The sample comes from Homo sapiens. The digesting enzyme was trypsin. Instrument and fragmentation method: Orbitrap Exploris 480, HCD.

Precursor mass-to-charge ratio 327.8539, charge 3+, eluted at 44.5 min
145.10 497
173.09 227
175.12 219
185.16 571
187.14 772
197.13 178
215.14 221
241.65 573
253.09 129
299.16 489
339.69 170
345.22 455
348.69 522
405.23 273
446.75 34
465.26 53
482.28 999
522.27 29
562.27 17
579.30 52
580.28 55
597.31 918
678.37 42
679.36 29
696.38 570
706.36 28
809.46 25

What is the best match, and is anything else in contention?
ATLVDHGIR
Chance of being right: 0.99

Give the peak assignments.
[(482.28, "y4"), (597.31, "y5"), (187.14, "int. TL-CO"), (241.65, "y4(2+)"), (696.38, "y6"), (348.69, "y6(2+)"), (145.10, "a2"), (299.16, "y5(2+)"), (345.22, "y3"), (405.23, "y7(2+)"), (173.09, "b2"), (215.14, "int. TL"), (175.12, "y1"), (197.13, "int. TL-H2O"), (339.69, "y6-H2O(2+)"), (253.09, "int. DH"), (580.28, "y5-NH3"), (465.26, "y4-NH3"), (579.30, "y5-H2O"), (678.37, "y6-H2O"), (446.75, "y8-H2O(2+)"), (809.46, "y7")]

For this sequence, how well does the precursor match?
Calculated m/z: 327.8541; error: -0.5 ppm.

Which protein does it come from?
Acetyl-CoA carboxylase 1 (ACACA, Q13085), residues 1317 to 1325.

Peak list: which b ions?
b2.

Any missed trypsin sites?
Missed sites: 0.